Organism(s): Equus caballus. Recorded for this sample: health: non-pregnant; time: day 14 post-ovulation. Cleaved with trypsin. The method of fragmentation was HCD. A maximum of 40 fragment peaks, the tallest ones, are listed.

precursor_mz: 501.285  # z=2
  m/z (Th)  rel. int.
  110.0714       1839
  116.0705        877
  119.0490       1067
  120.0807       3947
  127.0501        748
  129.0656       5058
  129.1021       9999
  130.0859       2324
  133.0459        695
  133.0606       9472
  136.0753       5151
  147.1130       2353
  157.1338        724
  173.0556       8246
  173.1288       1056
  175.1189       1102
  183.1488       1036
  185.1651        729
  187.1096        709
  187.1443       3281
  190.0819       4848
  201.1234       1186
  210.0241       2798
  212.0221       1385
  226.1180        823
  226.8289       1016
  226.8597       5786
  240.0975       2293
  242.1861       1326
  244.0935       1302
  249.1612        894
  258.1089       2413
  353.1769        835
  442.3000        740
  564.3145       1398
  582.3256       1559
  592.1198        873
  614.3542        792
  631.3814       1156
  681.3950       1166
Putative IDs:
1) EQLKTVLGN [0.99]
Modified residues: none
Matched intensity: 35%
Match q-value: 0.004
Organism: Equus caballus
Observed mass: 1000.555 Da
Specificity: one end was not made by the enzyme
Stretches of unproven order: E1-Q2, K4-L7
What each peak is:
y1: 133.0606
y2: 190.0819
y6: 631.3814
b2: 258.1089
y2-NH3: 173.0556
y6-NH3: 614.3542
b2-H2O: 240.0975
b3-H2O: 353.1769
b5-H2O: 582.3256
b6-H2O: 681.3950
int(LKTV): 442.3000